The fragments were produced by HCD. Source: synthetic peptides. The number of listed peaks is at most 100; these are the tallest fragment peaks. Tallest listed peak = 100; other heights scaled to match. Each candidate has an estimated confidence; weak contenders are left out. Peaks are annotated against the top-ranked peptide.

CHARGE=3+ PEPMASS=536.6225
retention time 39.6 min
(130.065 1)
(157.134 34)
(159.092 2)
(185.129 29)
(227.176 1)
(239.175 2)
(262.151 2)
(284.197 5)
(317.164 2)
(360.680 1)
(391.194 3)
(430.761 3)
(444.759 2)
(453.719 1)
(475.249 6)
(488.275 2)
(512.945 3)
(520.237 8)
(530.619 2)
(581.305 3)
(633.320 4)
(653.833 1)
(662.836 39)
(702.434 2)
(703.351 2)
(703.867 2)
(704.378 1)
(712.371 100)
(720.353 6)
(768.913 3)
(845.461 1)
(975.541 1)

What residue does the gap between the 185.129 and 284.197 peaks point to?
The two peaks differ by 99.068; this matches valine (V), residue mass 99.068.

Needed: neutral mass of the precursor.
M = (m/z − 1.00728) × 3 = 1606.846 Da.

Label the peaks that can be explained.
y2+ 262.151
y3+ 391.194
y4+ 520.237
y5+ 633.320
y5++ 317.164
y6+ 720.353
y6++ 360.680
y7++ 453.719
y9++ 581.305
y10++ 662.836
y11++ 712.371
y11+++ 475.249
y12++ 768.913
y12+++ 512.945
b2+ 185.129
b3+ 284.197
b6+ 702.434
b7++ 444.759
b8+ 975.541
b8++ 488.275
y10-H2O++ 653.833
a2+ 157.134
precursor-H2O+++ 530.619
Imm-W 159.092

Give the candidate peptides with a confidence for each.
ALVYRVWSLEESR (prob. 99%)